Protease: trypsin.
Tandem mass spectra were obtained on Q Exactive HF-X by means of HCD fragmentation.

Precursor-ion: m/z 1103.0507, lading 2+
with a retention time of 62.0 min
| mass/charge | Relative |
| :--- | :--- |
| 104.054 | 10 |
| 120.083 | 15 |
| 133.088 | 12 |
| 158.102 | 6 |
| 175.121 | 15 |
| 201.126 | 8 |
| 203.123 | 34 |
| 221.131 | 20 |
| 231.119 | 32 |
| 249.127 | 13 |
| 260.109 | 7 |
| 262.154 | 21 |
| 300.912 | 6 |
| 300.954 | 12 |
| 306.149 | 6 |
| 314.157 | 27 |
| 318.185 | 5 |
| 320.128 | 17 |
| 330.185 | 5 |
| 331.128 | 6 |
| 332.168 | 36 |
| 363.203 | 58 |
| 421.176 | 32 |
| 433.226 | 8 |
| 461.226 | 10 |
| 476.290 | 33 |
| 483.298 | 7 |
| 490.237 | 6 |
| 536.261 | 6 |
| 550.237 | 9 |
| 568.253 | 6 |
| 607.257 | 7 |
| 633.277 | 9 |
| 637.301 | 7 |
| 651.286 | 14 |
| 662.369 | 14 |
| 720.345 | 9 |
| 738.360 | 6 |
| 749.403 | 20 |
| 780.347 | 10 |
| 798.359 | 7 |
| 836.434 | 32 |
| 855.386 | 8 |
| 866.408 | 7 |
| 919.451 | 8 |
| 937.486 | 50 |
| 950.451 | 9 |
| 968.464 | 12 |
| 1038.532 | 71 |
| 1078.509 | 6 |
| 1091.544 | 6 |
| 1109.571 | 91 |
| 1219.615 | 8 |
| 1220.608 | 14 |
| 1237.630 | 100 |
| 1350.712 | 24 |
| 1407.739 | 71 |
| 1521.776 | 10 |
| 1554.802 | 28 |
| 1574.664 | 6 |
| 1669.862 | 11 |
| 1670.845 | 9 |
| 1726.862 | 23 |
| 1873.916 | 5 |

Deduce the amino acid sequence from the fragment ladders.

Precursor: m/z 1103.0507; charge: 2+; neutral mass: 2204.087 Da.

y series read C-terminus first; origin at water plus a proton (19.018):
y1 175.121: +156.103 = R
y2 262.154: +87.033 = S
y3 363.203: +101.049 = T
y4 476.290: +113.087 = L/I
y5 662.369: +186.079 = W
y6 749.403: +87.034 = S
y7 836.434: +87.031 = S
y8 937.486: +101.052 = T
y9 1038.532: +101.046 = T
y10 1109.571: +71.039 = A
y11 1237.630: +128.059 = Q
y12 1350.712: +113.082 = L/I
y13 1407.739: +57.027 = G
y14 1554.802: +147.063 = F
y16 1726.862: +172.060 = a gap that could be D + G
y17 1873.916: +147.054 = F
Remainder from the last y ion to MH+: 331.18 = a stretch that the mass alone does not identify

Take a proton (1.007) as the start and read the b series from the N-terminus:
b2 231.119: +230.112 = a gap that could be M + V
b3 332.168: +101.049 = T
b5 536.261: +204.093 = a gap that could be F + G
b6 651.286: +115.025 = D
b7 798.359: +147.073 = F
b8 855.386: +57.027 = G
b9 968.464: +113.078 = L/I

The complement of y 1726.862 lies 57.02 from b 536.261: G

Together the steps give (230.112 Da)TFGDFGLQATTSSWLTSR, with each open stretch written as its mass. L is written for L/I.

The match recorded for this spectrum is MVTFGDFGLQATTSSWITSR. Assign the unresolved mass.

The gap of 230.112 is MV, calculated 230.109.
Whole peptide: calculated 2204.057 Da, measured 2204.087.

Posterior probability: 0.99
Matched peaks: 175.121 [y1] | 262.154 [y2] | 363.203 [y3] | 476.290 [y4] | 662.369 [y5] | 749.403 [y6] | 836.434 [y7] | 937.486 [y8] | 1038.532 [y9] | 1109.571 [y10] | 1237.630 [y11] | 1350.712 [y12] | 1407.739 [y13] | 1554.802 [y14] | 1726.862 [y16] | 1873.916 [y17] | 231.119 [b2] | 332.168 [b3] | 536.261 [b5] | 651.286 [b6] | 798.359 [b7] | 855.386 [b8] | 968.464 [b9] | 1219.615 [y11-H2O] | 1220.608 [y11-NH3] | 314.157 [b3-H2O] | 461.226 [b4-H2O] | 633.277 [b6-H2O] | 780.347 [b7-H2O] | 950.451 [b9-H2O] | 1078.509 [b10-H2O] | 203.123 [a2] | 201.126 [internal VT] | 221.131 [internal TF-CO] | 249.127 [internal TF] | 306.149 [internal TFG] | 318.185 [internal FGL] | 320.128 [internal FGD] | 421.176 [internal TFGD] | 104.054 [immonium M] | 120.083 [immonium F]